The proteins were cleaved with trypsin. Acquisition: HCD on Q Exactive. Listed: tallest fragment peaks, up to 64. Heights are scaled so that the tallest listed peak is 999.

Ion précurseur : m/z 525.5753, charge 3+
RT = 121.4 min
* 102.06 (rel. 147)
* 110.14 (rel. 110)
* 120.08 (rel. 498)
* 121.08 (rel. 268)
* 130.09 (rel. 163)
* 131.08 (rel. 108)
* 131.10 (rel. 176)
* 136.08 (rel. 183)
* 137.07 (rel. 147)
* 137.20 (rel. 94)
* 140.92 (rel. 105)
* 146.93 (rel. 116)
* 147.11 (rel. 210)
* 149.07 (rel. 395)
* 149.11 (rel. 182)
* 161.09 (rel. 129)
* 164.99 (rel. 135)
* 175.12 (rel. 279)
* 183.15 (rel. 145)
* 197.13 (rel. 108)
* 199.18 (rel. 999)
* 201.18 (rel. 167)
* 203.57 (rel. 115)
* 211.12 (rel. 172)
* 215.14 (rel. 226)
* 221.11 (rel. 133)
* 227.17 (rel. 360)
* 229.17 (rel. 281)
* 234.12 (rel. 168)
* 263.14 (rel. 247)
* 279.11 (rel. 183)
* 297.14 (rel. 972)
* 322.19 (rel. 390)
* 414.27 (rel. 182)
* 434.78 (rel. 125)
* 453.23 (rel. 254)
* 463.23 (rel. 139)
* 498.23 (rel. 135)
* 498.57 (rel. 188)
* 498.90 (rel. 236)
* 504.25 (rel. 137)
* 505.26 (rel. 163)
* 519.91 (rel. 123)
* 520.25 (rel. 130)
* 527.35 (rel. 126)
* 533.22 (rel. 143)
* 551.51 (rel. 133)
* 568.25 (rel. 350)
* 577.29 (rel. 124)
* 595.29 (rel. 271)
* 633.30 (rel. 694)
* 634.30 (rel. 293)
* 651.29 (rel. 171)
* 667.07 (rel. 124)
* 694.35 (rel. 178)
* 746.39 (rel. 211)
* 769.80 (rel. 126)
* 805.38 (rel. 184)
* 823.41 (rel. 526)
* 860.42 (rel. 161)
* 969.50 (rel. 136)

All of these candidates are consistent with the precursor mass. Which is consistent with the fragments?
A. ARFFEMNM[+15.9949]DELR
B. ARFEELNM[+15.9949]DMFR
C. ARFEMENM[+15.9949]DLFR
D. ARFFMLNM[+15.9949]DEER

The answer is B, ARFEELNM[+15.9949]DMFR. Matched b and y ion counts: 1 for A, 8 for B, 3 for C and 1 for D.

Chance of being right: 99%
Annotated peaks: {"175.12": "y1+", "322.19": "y2+", "453.23": "y3+", "568.25": "y4+", "504.25": "b4+", "633.30": "b5+", "746.39": "b6+", "860.42": "b7+", "651.29": "y5-CH4SO+", "211.12": "b2-NH3+", "519.91": "p-NH3+++", "102.06": "imm E", "120.08": "imm F"}